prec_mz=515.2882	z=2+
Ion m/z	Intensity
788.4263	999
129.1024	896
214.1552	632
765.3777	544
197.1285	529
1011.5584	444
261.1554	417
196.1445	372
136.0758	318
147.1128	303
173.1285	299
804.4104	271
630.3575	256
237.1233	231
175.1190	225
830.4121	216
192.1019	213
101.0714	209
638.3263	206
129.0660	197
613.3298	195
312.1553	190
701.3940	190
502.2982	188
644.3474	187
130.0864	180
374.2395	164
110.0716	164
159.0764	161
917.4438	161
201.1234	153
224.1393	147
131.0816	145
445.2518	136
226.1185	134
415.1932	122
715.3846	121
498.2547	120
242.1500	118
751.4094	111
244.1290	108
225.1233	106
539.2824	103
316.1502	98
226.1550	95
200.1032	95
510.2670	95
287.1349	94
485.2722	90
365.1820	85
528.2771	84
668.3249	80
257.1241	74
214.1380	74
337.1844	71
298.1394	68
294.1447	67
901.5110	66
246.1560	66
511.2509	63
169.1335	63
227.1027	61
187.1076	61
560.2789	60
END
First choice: QISAQQINK
ID confidence: 0.99
Alternatives: n/a
Modifications: none; Molecular formula: C43H76N14O15; Monoisotopic mass: 1028.5615 Da; Precursor mass error: +0.4 ppm; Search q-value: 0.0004; Measured neutral mass: 1028.562 Da
Labelled peaks:
mz,ion
147.1128,y_1 +K
261.1554,y_2 +N
374.2395,y_3 +I
502.2982,y_4 +Q
630.3575,y_5 +Q
701.3940,y_6 +A
788.4263,y_7 +S
901.5110,y_8 +I
242.1500,b_2 +QI
528.2771,b_5 +SAQ
129.1024,y_1-H2O
130.0864,y_1-NH3
244.1290,y_2-NH3
485.2722,y_4-NH3
613.3298,y_5-NH3
224.1393,b_2-H2O
225.1233,b_2-NH3
312.1553,b_3-NH3
510.2670,b_5-H2O
511.2509,b_5-NH3
638.3263,b_6-H2O
751.4094,b_7-H2O
101.0714,a_1
214.1552,a_2
131.0816,int SA-CO
159.0764,int SA
173.1285,int IS-CO
200.1032,int AQ
201.1234,int IS
257.1241,int QQ
287.1349,int SAQ
415.1932,int SAQQ

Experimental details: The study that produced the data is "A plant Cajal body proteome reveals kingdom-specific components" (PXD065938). The sample is from Nicotiana benthamiana. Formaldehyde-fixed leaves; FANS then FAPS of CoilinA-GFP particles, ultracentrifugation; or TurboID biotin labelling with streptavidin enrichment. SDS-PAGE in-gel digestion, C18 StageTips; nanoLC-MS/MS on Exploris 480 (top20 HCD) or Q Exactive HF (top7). Sample conditions: material: leaf; extract: streptavidin-enriched biotinylated proteins; treatment: biotin labelling; method: Q Exactive HF, top7; pooled peak list. For digestion, trypsin was used. Fragment m/z values are singly charged equivalents where a charge could be assigned, and as recorded otherwise.